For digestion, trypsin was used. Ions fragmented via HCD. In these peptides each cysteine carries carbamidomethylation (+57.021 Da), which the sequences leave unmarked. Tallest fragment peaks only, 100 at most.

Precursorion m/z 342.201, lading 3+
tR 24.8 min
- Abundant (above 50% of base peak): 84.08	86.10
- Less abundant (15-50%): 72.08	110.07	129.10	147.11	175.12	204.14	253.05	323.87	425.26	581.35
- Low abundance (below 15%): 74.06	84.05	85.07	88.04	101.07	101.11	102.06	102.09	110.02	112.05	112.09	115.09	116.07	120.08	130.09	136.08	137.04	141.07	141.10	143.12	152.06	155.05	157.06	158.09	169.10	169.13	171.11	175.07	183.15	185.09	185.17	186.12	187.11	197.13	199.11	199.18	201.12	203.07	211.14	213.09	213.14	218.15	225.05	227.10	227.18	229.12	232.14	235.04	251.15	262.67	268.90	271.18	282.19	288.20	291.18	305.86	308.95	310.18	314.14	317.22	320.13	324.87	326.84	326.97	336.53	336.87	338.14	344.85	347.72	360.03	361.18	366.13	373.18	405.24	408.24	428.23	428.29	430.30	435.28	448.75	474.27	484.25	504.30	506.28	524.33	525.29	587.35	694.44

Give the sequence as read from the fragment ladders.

The precursor sits at m/z 342.201 with charge 3+, so the neutral mass is 1023.581 Da.

From the C-terminus, the y series, with water plus one proton (19.018) as its origin:
y1 175.12: +156.10 = R
y2 288.20: +113.08 = L/I
y3 425.26: +137.06 = H
y4 524.33: +99.07 = V
y5 581.35: +57.02 = G
y6 694.44: +113.09 = L/I
End of the y ladder to MH+: 330.15 = residues left unassigned

The steps fix {330.15}LGVHLR, where a mass stands for residues that they leave open. L = Leu or Ile.

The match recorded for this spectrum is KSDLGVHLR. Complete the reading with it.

330.15: KSD, 330.154 by calculation
Peptide mass: 1023.583 Da (calculated).

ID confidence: 99%
Explained peaks: 72.08 is imm V; 84.08 is imm K-NH3; 86.10 is imm L/I; 88.04 is imm D; 101.11 is a1; 110.07 is imm H; 112.09 is imm R-NH3; 158.09 is y1-NH3; 175.12 is y1; 199.11 is b2-NH3; 213.14 is y3(2+); 262.67 is y4(2+); 271.18 is y2-NH3; 288.20 is y2; 291.18 is y5(2+); 314.14 is b3-NH3; 336.53 is p-NH3(3+); 347.72 is y6(2+); 405.24 is y7(2+); 408.24 is y3-NH3; 425.26 is y3; 448.75 is y8(2+); 524.33 is y4; 581.35 is y5; 694.44 is y6